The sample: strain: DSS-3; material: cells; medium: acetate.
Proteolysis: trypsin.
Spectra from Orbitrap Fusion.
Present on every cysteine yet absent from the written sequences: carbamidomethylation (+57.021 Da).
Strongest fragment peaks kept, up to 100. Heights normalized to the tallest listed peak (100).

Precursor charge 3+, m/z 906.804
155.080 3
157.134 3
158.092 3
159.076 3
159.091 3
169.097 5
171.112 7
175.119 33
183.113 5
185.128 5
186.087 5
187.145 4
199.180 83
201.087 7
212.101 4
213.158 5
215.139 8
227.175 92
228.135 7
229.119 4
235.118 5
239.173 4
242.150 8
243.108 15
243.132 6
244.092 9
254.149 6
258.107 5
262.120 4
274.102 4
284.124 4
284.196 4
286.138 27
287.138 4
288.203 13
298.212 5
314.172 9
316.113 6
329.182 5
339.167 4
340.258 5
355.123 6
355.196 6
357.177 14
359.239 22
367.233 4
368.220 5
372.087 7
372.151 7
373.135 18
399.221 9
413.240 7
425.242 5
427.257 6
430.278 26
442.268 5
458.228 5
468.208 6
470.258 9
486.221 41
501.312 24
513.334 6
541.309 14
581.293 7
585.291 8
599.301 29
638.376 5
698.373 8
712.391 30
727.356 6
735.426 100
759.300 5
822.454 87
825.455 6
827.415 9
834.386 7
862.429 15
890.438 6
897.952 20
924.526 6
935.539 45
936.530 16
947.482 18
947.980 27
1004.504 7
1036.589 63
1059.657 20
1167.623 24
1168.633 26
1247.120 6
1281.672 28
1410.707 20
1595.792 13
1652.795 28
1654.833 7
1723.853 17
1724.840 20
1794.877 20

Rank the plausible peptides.
1) ILLGDAEIVAAGGQENMTLSPHAAALR (prob. 90%)

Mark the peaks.
internal AL-28 157.13
y1-17 158.09
internal LG 171.11
y1 175.12
internal AL 185.13
internal GQ 186.09
internal TL-28 187.15
a2 199.18
internal AE 201.09
internal IV 213.16
internal TL 215.14
b2 227.18
internal PH 235.12
internal VAA 242.15
internal GGQ 243.11
internal EI 243.13
internal EN 244.09
internal QE 258.11
internal LLG 284.20
internal LGD 286.14
y2 288.20
internal AEI 314.17
internal DAE 316.11
b3 340.26
internal LGDA 357.18
y3 359.24
y7^2+ 368.22
internal QEN 372.15
internal GDAE 373.14
internal LLGD 399.22
internal AEIV 413.24
y4 430.28
y5 501.31
y6 638.38
b7 712.39
y7 735.43
y8 822.45
y17^2+ 862.43
y18^2+ 897.95
b9 924.53
y9 935.54
y19^2+ 947.48
y19^2+ isotope 947.98
y10 1036.59
y11 1167.62
y11 isotope 1168.63
y12 1281.67
y13 1410.71
y15 1595.79
y16 1652.80
y17 1723.85
y18 1794.88

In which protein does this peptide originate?
Acetyl-CoA acetyltransferase (phbA, Q5LXA8, Ruegeria pomeroyi), residues 102 to 128.

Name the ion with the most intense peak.
What appears at m/z 735.426 is y7, namely the last 7 residues (PHAAALR), charge 1+.

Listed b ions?
b2, b3, b7 and b9.

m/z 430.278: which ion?
m/z 430.278 is due to y4, that is, the last 4 residues (AALR), charge 1+.